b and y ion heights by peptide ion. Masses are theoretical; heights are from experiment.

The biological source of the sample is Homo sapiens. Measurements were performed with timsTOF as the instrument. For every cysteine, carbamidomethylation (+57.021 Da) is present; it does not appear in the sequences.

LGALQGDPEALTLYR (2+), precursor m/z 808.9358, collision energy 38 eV
242.150 64 b3
338.182 61 y2
355.234 62 b4
451.266 42 y3
483.293 46 b5
540.314 45 b6
552.314 100 y4
655.341 88 b7
665.398 49 y5
736.435 95 y6
752.394 68 b8
865.478 54 y7
881.436 66 b9
952.473 81 b10
962.531 65 y8
1065.557 36 b11
1077.557 45 y9
1134.579 71 y10
1166.605 37 b12
1262.638 97 y11
1279.689 46 b13
1375.722 69 y12

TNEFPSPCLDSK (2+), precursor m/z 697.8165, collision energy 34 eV
216.098 35 b2
345.140 80 b3
492.209 100 b4
589.262 39 b5
622.286 52 y5
719.339 86 y6
773.346 56 b7
806.371 44 y7
903.424 21 y8
1046.461 41 b9
1050.492 20 y9
1179.535 36 y10

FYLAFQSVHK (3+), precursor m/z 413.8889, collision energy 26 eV
235.640 66 y4^2
284.172 94 y2
465.264 79 y8^2
470.272 59 y4
598.331 41 y5
745.399 48 y6
816.436 100 y7
929.520 23 y8

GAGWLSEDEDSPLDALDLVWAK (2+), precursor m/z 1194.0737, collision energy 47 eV
218.150 70 y2
404.229 100 y3
731.409 44 y6
1060.422 52 b10
1143.641 67 y10

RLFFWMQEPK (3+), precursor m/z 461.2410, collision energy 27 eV
244.166 38 y2
270.192 39 b2
373.208 25 y3
417.261 33 b3
501.267 51 y4
564.329 100 b4
632.307 51 y5
750.409 59 b5
818.387 81 y6
881.449 31 b6
1009.508 53 b7

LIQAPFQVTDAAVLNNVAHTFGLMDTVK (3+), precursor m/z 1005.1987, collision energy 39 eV
355.234 100 b3
426.271 78 b4
462.256 27 y4
523.324 35 b5
593.296 29 y5
670.392 33 b6
1059.038 58 y20^2
1113.594 20 b10
1148.577 17 y10
1172.602 68 y22^2
1246.136 47 y23^2
1294.662 49 y24^2
1330.181 41 y25^2
1394.210 94 y26^2
1432.725 27 y13

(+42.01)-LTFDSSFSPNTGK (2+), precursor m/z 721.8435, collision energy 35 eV
257.150 100 b2
516.278 68 y5
519.245 44 b4
603.310 73 y6
606.277 29 b5
693.309 29 b6
750.378 88 y7
837.410 61 y8
840.377 31 b7
924.442 51 y9
927.409 51 b8
1039.469 60 y10
1138.505 31 b10
1186.537 100 y11
1239.553 22 b11
1287.585 30 y12

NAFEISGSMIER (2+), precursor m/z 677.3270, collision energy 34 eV
304.162 14 y2
333.156 8 b3
417.246 15 y3
462.198 21 b4
548.286 8 y4
575.282 26 b5
635.318 14 y5
662.314 10 b6
692.340 18 y6
779.372 100 y7
892.456 15 y8
1021.498 10 y9
1168.567 19 y10
1179.535 11 b11

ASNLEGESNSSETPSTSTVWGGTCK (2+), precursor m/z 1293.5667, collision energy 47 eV
465.213 28 y4
522.234 100 y5
572.267 63 b6
701.310 52 b7
708.313 53 y6
788.342 35 b8
989.417 65 b10
1280.594 40 y12
1306.539 51 b13
1597.716 19 y15

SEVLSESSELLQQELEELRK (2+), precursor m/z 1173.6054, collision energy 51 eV
316.150 73 b3
545.341 65 y4
674.383 81 y5
1044.568 65 y8
1172.627 100 y9
1174.584 100 b11
1285.711 58 y10